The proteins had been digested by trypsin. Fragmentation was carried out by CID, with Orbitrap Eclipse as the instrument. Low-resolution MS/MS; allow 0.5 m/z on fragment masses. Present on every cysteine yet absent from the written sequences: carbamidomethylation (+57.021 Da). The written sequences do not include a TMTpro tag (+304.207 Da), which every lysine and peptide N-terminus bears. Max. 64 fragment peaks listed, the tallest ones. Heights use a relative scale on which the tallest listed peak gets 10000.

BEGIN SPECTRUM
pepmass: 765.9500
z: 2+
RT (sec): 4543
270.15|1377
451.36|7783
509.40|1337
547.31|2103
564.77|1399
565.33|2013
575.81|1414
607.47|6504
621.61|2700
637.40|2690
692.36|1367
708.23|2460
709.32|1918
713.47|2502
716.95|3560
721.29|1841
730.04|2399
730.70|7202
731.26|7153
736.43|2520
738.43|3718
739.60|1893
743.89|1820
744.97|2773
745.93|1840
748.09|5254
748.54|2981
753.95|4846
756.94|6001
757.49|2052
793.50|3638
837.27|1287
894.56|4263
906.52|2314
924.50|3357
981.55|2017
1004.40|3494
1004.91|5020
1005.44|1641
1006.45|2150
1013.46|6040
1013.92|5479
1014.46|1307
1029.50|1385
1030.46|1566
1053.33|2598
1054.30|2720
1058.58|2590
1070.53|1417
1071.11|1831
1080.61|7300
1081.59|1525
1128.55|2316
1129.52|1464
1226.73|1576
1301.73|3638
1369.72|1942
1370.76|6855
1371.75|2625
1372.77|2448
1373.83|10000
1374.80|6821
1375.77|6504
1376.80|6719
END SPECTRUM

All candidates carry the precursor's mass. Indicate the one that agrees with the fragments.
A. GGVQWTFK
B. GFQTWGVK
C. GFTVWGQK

B, peptide GFQTWGVK.

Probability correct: 0.99
Marked peaks: 451.36 (y1), 1080.61 (b7), 607.47 (y3), 756.94 (parent-H2O^2+), 894.56 (y5), 738.43 (b4), 793.50 (y4), 924.50 (b5), 637.40 (b3), 906.52 (b5-H2O), 981.55 (b6), 739.60 (b4 isotope), 1081.59 (b7 isotope), 509.40 (b2)